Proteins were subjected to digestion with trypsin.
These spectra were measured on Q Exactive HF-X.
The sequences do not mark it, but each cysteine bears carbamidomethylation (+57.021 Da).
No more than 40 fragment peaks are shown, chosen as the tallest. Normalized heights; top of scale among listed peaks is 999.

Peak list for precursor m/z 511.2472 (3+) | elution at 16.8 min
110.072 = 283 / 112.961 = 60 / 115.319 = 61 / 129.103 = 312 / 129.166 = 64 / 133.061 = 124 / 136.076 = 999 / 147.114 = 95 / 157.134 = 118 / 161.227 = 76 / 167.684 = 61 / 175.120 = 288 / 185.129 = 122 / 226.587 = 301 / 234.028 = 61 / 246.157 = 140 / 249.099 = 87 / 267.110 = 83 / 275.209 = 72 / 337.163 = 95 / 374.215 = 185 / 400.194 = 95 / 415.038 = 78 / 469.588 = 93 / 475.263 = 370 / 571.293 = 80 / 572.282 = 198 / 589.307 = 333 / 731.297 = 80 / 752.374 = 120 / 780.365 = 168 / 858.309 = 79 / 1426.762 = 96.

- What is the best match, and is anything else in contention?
  LAQHESNYNTQAR (99%)

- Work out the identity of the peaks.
  y1 = 175.120 | y2 = 246.157 | y3 = 374.215 | y4 = 475.263 | y5 = 589.307 | y6 = 752.374 | b2 = 185.129 | b7 = 780.365 | y5-H2O = 571.293 | y5-NH3 = 572.282 | a2 = 157.134 | int. HE-H2O = 249.099 | int. HE = 267.110 | int. AQH = 337.163 | imm. H = 110.072 | imm. Y = 136.076

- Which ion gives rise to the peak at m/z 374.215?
  The peak at m/z 374.215 is assigned to y3, which represents the last 3 residues (QAR), charge 1+.